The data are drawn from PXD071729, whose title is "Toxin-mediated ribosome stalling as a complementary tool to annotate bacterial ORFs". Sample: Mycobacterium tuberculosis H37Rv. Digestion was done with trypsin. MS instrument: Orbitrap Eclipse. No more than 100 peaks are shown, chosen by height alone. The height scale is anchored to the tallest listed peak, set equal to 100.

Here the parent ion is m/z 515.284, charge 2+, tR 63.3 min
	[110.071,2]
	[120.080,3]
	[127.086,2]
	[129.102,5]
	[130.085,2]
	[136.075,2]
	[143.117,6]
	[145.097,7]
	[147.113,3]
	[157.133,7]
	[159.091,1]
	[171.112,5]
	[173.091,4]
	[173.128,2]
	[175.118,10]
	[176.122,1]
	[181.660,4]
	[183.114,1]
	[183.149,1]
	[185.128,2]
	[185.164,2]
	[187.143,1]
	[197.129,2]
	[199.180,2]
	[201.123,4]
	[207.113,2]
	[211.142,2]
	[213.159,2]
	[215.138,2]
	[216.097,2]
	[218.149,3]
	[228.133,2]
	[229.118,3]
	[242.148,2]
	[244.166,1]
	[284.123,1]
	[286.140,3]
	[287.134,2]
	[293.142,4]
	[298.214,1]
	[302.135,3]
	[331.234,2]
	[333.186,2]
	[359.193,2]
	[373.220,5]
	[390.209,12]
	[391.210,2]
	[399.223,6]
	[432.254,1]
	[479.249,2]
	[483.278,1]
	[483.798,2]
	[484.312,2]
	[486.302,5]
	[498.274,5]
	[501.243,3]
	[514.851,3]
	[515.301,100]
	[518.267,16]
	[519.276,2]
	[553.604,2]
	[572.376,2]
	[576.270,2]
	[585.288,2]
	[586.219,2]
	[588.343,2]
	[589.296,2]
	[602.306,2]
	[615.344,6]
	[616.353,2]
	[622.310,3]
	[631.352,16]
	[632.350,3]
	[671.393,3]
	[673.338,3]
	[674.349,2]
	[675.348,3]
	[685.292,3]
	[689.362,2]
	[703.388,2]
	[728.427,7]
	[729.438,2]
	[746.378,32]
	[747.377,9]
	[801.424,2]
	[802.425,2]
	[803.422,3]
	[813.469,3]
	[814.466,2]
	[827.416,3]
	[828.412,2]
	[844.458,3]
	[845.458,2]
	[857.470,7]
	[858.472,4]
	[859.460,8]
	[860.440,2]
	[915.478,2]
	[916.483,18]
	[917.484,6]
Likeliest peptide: TAELELPTR
Match probability: 95%
Lower-ranked matches: none found
Modified residues: none | Molecular formula: C44H76N12O16 | Calculated mass: 1028.5502 Da | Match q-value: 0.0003 | Taxon: Mycobacterium tuberculosis | Order not fixed by the main ion series: T1-A2, P7-T8
Matched peaks: 145.097 a2+; 173.091 b2+; 175.118 y1+; 176.122 y1+ 13C; 284.123 b3-H2O+; 302.135 b3+; 373.220 y3+; 486.302 y4+; 615.344 y5+; 616.353 y5+ 13C; 728.427 y6+; 857.470 y7+; 858.472 y7+ 13C
Probably mixed in: LGIDLQGGTR, charge 2, m/z 515.29; its peaks: 171.112 b2+; 333.186 y3+; 390.209 y4+; 399.223 b4+; 518.267 y5+; 631.352 y6+; 746.378 y7+; 859.460 y8+; 916.483 y9+